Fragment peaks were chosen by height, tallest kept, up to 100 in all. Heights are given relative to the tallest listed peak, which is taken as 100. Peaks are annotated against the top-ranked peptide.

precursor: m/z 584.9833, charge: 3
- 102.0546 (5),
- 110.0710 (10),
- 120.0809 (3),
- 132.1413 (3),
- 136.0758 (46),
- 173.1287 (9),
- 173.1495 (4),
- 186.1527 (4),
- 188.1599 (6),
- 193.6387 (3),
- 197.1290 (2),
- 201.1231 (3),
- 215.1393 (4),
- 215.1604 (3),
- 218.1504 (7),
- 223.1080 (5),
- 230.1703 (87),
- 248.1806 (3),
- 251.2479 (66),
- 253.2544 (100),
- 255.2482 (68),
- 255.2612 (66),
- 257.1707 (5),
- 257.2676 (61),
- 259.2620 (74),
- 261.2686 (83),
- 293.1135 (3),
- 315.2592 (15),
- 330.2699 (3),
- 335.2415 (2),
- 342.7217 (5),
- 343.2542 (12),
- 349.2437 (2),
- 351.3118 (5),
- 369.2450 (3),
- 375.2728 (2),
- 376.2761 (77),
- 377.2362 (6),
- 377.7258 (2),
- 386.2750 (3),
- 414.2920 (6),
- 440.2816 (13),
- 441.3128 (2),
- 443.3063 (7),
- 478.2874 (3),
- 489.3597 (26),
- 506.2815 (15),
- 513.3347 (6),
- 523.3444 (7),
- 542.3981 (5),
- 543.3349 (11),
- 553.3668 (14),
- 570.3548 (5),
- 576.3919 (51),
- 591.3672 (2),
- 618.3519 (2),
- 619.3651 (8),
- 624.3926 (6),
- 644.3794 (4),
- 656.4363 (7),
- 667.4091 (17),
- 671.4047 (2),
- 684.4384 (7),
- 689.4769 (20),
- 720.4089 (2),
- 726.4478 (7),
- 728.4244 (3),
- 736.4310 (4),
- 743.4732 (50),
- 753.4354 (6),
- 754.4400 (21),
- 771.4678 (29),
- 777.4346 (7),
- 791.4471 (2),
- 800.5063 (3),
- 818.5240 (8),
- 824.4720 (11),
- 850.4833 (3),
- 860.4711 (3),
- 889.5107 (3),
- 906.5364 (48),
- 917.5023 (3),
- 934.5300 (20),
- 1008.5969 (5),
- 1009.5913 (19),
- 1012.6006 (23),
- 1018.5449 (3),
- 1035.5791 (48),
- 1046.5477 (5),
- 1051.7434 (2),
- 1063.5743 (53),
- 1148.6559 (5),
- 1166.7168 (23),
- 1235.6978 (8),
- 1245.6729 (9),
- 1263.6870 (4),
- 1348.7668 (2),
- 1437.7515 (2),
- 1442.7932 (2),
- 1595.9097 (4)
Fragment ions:
| m/z | ion |
|---|---|
| 376.28 | y1 |
| 513.33 | y2 |
| 257.17 | y2^2+ |
| 570.35 | y3 |
| 671.40 | y4 |
| 728.42 | y5 |
| 377.24 | b1 |
| 506.28 | b2 |
| 619.37 | b3 |
| 720.41 | b4 |
| 777.43 | b5 |
| 860.47 | b6-H2O |
| 1018.54 | b8-CH4SO |
| 349.24 | a1 |
| 478.29 | a2 |
| 591.37 | a3 |
| 102.05 | E immonium |
| 110.07 | H immonium |
| 120.08 | F immonium |
| 230.17 | cleaved tag |
Best match: [+229.1629]-FEITGTM[+15.9949]GTGHK[+229.1629] [0.90]
Mods: a TMT 6/10/11-plex tag on the N-terminus, oxidation on M7 and a TMT 6/10/11-plex tag on K12; Precursor error: -0.1 ppm; Share of listed intensity explained: 16%; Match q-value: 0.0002; Protein match: Uncharacterized protein (MGAL_10B016888, A0A8B6EW25); Taxon: Mytilus galloprovincialis; Neutral mass: 1751.928 Da; Stretches of unproven order: T6-M7
Likely co-fragmented peptide: [+229.1629]-RALNSYELSIK[+229.1629] [z=3] - y2 489.36, y3 576.39, b4 684.44, y4 689.48, b5 771.47, y5 818.52, b6 934.53, b7 1063.57, b9 1263.69

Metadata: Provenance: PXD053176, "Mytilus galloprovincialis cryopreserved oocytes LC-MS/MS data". The origin of the sample is Mytilus galloprovincialis. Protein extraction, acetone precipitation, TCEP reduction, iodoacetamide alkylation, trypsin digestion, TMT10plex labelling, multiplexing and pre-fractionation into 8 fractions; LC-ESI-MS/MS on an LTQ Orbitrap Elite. The sample: material: oocytes; multiplexed conditions: seawater control, DMSO 1.5 M, ethylene glycol 1.5 M, each cryoprotectant with flash freezing or monitored slow freezing; fraction: 6. Enzyme: trypsin. Instrument: LTQ Orbitrap Elite.